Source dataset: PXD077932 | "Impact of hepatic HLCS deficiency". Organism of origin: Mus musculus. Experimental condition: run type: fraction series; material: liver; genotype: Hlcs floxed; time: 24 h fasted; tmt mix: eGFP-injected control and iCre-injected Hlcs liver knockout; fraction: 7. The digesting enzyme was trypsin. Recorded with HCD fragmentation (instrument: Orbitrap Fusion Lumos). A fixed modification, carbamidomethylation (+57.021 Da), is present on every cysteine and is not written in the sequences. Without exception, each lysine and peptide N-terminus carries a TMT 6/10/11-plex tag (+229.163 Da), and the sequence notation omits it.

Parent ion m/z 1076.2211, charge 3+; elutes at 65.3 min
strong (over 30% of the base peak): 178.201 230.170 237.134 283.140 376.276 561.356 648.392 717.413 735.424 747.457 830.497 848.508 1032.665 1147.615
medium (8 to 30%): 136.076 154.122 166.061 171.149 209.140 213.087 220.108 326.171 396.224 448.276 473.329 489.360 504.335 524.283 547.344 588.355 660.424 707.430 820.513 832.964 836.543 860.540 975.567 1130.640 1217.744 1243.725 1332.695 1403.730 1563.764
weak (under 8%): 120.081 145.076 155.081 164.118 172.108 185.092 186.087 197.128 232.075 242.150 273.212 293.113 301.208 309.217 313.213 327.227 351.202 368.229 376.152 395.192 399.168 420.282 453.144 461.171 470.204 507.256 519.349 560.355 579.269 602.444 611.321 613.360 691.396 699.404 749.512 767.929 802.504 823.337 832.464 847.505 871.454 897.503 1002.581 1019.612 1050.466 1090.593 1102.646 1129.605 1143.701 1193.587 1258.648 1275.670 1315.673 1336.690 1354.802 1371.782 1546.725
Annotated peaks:
  376.276 y1 +K
  504.335 y2 +Q
  561.356 y3 +G
  660.424 y4 +V
  747.457 y5 +S
  860.540 y6 +L
  975.567 y7 +D
  1090.593 y8 +D
  1147.615 y9 +G
  1275.670 y10 +Q
  1332.695 y11 +G
  1403.730 y12 +A
  1563.764 y13 +C
  301.208 b1 +A
  448.276 b2 +F
  547.344 b3 +V
  648.392 b4 +T
  735.424 b5 +S
  848.508 b6 +L
  1002.581 b8 +PG
  1130.640 b9 +Q
  1243.725 b10 +L
  1371.782 b11 +Q
  1129.605 y9-H2O
  1258.648 y10-NH3
  1315.673 y11-NH3
  1546.725 y13-NH3
  717.413 b5-H2O
  830.497 b6-H2O
  273.212 a1
  420.282 a2
  519.349 a3
  707.430 a5
  820.513 a6
  1102.646 a9
  155.081 internal PG
  186.087 internal GQ
  232.075 internal CA
  242.150 internal QL
  283.140 internal PGQ
  293.113 internal YE
  396.224 internal LPGQ
  453.144 internal YEC
  524.283 internal PGQLQ
  120.081 immonium F
  136.076 immonium Y
  230.170 whole tag
Suggested sequence: AFVTSLPGQLQYECAGQGDDLSVGQK
How sure: firm, 99%
Modifications: only the fixed ones; Precursor error: +1.0 ppm; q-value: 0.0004; Source protein: ATP-binding cassette sub-family C member 6 (Abcc6, Q9R1S7); Residues: 1377-1402; Taxon: Mus musculus; Observed mass: 3225.641 Da